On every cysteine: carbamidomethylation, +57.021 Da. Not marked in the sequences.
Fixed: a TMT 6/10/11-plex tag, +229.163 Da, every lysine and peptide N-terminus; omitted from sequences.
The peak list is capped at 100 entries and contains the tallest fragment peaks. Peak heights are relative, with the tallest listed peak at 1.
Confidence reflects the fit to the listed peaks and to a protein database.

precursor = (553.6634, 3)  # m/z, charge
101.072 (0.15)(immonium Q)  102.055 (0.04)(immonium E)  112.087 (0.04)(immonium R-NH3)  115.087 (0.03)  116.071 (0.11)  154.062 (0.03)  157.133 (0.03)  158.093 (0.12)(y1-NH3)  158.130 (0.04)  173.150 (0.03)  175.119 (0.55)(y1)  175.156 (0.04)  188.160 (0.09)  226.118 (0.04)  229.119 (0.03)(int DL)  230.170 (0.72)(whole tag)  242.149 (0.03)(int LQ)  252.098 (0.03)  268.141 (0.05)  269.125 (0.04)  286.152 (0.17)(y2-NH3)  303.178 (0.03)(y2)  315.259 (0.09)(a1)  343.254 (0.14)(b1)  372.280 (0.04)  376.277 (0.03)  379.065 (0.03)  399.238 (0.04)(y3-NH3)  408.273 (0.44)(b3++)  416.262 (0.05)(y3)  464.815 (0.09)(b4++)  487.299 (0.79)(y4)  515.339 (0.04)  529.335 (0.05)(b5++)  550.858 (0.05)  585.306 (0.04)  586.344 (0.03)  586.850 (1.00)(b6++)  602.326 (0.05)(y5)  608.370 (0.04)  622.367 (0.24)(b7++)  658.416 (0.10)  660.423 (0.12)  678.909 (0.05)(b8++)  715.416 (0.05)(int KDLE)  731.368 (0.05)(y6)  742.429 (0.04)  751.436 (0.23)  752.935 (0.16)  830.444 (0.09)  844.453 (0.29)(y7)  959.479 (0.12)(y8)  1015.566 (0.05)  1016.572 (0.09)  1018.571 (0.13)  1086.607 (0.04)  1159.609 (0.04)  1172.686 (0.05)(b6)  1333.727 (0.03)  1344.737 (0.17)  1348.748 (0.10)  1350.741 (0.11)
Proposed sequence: IKDLEDALQR - very strong
PTMs: only the fixed ones; Chemical formula: C67[13C]8H129N17[15N]2O22; Calculated mass: 1657.9769 Da; Precursor mass error: -5.1 ppm; Share of listed intensity explained: 70%; Cleavages seen: 9 of 9; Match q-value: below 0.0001; Observed mass: 1657.968 Da

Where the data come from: The sample was obtained from Danio rerio. Sample details: material: testis; time: 21 days exposure. The digest was prepared with trypsin. Mass spectrometer used: Q Exactive.